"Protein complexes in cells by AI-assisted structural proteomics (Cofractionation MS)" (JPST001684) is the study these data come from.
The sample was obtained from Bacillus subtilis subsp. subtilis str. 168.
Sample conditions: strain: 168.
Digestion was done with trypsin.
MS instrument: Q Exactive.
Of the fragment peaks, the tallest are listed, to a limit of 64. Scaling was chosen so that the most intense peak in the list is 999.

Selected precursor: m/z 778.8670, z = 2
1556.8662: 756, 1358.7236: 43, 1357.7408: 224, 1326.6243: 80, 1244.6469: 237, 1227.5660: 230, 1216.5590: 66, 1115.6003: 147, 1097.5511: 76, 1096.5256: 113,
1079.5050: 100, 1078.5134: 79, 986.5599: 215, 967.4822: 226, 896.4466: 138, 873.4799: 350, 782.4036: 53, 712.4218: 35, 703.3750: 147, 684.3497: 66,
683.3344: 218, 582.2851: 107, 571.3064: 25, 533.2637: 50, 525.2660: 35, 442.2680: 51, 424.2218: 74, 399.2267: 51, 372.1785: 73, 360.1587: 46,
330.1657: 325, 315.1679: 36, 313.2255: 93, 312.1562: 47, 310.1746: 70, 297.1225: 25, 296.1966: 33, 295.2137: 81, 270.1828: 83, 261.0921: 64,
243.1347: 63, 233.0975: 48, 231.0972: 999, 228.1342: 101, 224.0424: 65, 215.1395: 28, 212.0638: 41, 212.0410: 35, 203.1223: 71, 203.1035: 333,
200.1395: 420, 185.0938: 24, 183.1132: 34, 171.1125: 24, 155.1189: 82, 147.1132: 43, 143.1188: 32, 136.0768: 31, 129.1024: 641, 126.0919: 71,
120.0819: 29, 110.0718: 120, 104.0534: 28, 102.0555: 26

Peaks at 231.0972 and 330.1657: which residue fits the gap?
Taking the difference yields 99.0685, in agreement with valine (V), residue mass 99.0684.

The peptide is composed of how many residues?
15 amino acid residues.

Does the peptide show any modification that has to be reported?
No, none to report.

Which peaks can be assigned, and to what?
147.1132 [y1 +K]; 310.1746 [y2 +Y]; 424.2218 [y4 +GG]; 525.2660 [y5 +T]; 582.2851 [y6 +G]; 683.3344 [y7 +T]; 782.4036 [y8 +V]; 896.4466 [y9 +N]; 967.4822 [y10 +A]; 1096.5256 [y11 +E]; 1227.5660 [y12 +M]; 1326.6243 [y13 +V]; 231.0972 [b2 +TE]; 330.1657 [b3 +V]; 129.1024 [y1-H2O]; 1078.5134 [y11-H2O]; 1079.5050 [y11-NH3]; 312.1562 [b3-H2O]; 203.1035 [a2]; 315.1679 [int. NVT]; 360.1587 [int. EVM]; 102.0555 [immonium E]; 104.0534 [immonium M]; 136.0768 [immonium Y]

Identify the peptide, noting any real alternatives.
TEVMEANVTGTGGYK - 0.99

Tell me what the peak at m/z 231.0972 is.
That peak, m/z 231.0972, is b2: the first 2 residues (TE), charge 1+.

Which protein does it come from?
Peptide chain release factor 1 (prfA, P45872), residues 145 to 159.

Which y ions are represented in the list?
y1, y2, y4, y5, y6, y7, y8, y9, y10, y11, y12 and y13.

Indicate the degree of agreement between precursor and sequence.
We calculate m/z 778.8667, so the error is +0.4 ppm.